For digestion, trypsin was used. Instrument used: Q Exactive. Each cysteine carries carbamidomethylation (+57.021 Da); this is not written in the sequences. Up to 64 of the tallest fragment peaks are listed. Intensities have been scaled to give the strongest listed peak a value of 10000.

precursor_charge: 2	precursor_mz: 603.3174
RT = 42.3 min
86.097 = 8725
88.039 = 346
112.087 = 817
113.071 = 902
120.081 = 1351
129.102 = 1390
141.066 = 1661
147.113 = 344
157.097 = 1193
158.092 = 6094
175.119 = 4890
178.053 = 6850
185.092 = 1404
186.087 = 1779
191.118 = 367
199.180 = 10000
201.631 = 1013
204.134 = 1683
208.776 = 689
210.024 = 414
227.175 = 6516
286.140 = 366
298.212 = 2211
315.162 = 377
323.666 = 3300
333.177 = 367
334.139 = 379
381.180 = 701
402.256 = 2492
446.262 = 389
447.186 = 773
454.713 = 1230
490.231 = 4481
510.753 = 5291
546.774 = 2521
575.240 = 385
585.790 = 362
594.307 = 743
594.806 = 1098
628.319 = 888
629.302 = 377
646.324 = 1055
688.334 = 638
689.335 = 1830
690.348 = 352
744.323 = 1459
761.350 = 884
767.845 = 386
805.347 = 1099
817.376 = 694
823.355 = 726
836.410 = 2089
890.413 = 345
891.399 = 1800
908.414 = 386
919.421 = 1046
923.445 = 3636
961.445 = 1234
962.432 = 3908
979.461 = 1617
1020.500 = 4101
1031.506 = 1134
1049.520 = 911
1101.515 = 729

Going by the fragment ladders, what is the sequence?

The precursor ion (m/z 603.3174, charge 2+) has a neutral mass of 1204.620 Da.

Reading from the C-terminal end, the y series starts at water plus a proton (19.018):
y1 175.119: +156.101 = R
y3 402.256: +227.137 = a gap that fits A + R, or L/I + N, or Q + V (order open)
y5 646.324: +244.068 = a gap that fits D + E (order open)
y6 761.350: +115.026 = D
y7 908.414: +147.064 = F
y8 979.461: +71.047 = A
Remainder from the last y ion to MH+: 226.17 = a mass that would fit L/I + L/I

The b ladder begins at 1.007 (a proton) and is read from the N-terminus:
b2 227.175: +226.168 = a mass that would fit L/I + L/I
b3 298.212: +71.037 = A
b ion 1031.506: +733.294 = an unread stretch
Delta (MH+ - H2O - last b): 156.11 = R

Sequence with mass gaps: <gap 226.168>AFD<gap 244.068><gap 227.137>R.

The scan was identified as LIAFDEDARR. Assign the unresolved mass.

226.168: LI, 226.168 by calculation
244.068: ED, 244.070 by calculation
227.137: AR, 227.138 by calculation
Its calculated mass is 1204.620 Da, and the precursor gives 1204.620.

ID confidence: 0.99
Peak labels: y1 175.119, y3 402.256, y5 646.324, y5 2+ 323.666, y6 761.350, y6 2+ 381.180, y7 908.414, y7 2+ 454.713, y8 979.461, y8 2+ 490.231, y9 2+ 546.774, b2 227.175, b3 298.212, b9 1031.506, y1-NH3 158.092, y5-H2O 628.319, y5-NH3 629.302, y6-NH3 744.323, y7-H2O 890.413, y7-NH3 891.399, y8-H2O 961.445, y8-NH3 962.432, a2 199.180, precursor-H2O 2+ 594.307, precursor-NH3 2+ 594.806, AFD internal 334.139, imm(L/I) 86.097, imm(D) 88.039, imm(R-NH3) 112.087, imm(F) 120.081
Looks chimeric with: NAPSFDQLEGK/2 at m/z 603.29, with y1 147.113, b2 186.087, y2 204.134, y3 333.177, y4 446.262, y7 836.410, y8 923.445, y9 1020.500